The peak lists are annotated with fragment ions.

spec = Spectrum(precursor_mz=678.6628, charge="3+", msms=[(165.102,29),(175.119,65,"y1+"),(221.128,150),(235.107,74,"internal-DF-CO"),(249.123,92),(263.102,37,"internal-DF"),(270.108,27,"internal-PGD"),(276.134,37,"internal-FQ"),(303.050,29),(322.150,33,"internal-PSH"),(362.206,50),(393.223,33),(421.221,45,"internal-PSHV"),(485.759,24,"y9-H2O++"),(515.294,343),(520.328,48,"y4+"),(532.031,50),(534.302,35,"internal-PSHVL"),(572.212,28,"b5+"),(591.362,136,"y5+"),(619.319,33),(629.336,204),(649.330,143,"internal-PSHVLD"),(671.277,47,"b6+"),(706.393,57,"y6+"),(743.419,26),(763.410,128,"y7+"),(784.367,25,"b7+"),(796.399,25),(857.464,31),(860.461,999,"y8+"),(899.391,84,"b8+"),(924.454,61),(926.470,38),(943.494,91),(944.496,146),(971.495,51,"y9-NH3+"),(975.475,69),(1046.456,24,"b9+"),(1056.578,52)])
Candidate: VC(+47.98)PSHVLDFQPGDAFVVR (prob. 0.85); or other (prob. 0.15)
Modifications: trioxidation on C2; Molecular formula: C90H136N24O28S; Bond coverage: 11 of 17; Order not fixed by the main ion series: V1-H5, F15-V17

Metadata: The sample was sourced from Arabidopsis thaliana. Sample conditions: material: seedlings; time: 14 days; extract: anti-GFP co-immunoprecipitate. The digest was prepared with trypsin. The instrument used was Q Exactive. Charge deconvolution was applied to those fragments whose charge was readable.